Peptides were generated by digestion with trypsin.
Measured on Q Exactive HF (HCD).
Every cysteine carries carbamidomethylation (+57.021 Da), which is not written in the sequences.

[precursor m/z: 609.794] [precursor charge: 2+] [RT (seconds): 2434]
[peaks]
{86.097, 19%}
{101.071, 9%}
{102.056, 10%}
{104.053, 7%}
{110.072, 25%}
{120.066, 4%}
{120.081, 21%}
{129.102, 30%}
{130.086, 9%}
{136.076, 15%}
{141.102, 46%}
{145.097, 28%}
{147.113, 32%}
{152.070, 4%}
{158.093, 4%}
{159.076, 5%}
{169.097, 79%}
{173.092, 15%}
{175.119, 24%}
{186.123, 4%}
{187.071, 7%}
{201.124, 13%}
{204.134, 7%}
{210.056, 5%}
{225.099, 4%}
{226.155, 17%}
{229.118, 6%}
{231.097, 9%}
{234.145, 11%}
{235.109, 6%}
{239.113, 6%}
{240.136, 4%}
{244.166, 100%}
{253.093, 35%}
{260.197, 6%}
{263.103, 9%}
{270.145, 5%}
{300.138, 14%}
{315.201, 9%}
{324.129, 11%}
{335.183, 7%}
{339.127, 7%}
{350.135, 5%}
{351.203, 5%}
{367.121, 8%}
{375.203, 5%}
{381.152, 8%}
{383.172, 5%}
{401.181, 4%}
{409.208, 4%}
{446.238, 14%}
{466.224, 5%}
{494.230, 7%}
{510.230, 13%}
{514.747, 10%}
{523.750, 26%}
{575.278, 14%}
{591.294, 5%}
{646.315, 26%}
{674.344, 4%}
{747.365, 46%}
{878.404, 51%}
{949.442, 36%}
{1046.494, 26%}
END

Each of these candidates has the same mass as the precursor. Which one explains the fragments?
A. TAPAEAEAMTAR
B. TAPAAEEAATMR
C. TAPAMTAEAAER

Result: C, TAPAMTAEAAER. How many b and y ions match? 7 for A, 7 for B and 12 for C.

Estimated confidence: 99%
Peak labels:
ion	m/z
y1	175.119
y3	375.203
y4	446.238
y5	575.278
y6	646.315
y7	747.365
y8	878.404
y9	949.442
y10	1046.494
y10++	523.750
b2	173.092
b3	270.145
y1-NH3	158.093
y9-H2O++	466.224
y10-H2O++	514.747
a2	145.097
internal APA	240.136
internal PAM	300.138
imm E	102.056
imm M	104.053